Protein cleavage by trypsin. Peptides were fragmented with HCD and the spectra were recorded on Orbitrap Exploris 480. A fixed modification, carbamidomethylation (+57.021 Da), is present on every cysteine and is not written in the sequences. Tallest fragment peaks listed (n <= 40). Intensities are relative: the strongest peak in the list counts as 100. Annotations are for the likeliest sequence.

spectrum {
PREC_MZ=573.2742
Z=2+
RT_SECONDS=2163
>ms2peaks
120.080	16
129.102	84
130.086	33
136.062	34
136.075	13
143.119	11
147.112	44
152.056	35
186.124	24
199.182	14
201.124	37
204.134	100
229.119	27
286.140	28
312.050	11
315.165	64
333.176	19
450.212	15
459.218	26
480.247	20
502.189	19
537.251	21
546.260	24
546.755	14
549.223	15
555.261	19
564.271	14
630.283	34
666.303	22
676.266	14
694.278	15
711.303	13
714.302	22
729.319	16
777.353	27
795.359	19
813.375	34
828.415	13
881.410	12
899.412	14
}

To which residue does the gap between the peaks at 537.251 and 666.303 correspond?
That is a gap of 129.052, so it matches glutamate (E) (residue mass 129.043).

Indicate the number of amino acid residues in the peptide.
It has 9 residues.

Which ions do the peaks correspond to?
147.112,y_1
204.134,y_2
537.251,y_4
666.303,y_5
813.375,y_6
186.124,b_2
129.102,y_1-H2O
130.086,y_1-NH3
795.359,y_6-H2O
564.271,prec-H2O 2+
120.080,imm F

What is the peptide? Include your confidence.
KGFFEWM[Oxidation]GK
Probability: 0.99

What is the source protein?
Exodeoxyribonuclease III (xthA1, Q1LS41), residues 18 to 26.

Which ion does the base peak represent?
m/z: 204.134 | Ion: y_2 | Description: the last 2 residues (GK), charge 1+

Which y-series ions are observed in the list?
y1, y2, y4, y5 and y6.

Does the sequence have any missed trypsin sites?
1: after K1.